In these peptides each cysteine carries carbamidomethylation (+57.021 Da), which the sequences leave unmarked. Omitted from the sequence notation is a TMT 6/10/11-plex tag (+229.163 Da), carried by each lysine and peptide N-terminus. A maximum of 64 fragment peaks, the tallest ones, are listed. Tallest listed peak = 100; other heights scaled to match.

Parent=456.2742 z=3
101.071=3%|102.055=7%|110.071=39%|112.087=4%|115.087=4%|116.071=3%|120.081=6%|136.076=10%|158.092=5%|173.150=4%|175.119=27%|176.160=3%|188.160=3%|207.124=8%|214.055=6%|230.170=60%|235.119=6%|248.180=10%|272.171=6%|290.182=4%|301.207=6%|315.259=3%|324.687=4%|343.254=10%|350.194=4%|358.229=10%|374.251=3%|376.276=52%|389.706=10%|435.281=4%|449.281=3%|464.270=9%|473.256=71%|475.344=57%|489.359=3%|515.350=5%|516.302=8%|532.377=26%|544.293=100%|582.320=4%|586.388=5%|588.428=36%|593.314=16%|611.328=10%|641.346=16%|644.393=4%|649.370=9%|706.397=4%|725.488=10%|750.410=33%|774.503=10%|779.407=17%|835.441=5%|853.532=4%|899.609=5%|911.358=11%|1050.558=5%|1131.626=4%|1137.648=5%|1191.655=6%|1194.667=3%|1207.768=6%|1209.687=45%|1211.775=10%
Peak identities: 102.055 imm E | 112.087 imm R-NH3 | 136.076 imm Y | 158.092 y1-NH3 | 175.119 y1 | 230.170 tag ion | 301.207 b1 | 464.270 b2 | 515.350 y2-NH3 | 532.377 y2 | 593.314 b3 | 644.393 y3-NH3 | 706.397 b4 | 774.503 y4 | 835.441 b5
Top hit: AYELEKR (weak, 45%); or AYEIEKR (weak, 45%)
Mass alone cannot separate the I and L versions.
Observed mass: 1365.801 Da

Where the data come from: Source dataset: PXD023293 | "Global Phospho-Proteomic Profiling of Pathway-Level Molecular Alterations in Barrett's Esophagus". The biological source of the sample is Homo sapiens. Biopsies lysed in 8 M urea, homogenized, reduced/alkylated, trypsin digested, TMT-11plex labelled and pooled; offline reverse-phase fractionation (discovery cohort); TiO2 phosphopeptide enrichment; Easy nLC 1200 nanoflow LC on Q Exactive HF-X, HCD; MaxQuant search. Sample conditions: material: esophageal biopsy; multiplexed: Barrett's esophagus, paired adjacent normal and non-Barrett's control biopsies. The proteins were cleaved with trypsin. Spectrometer: Q Exactive HF-X. Charge deconvolution was applied to those fragments whose charge was readable.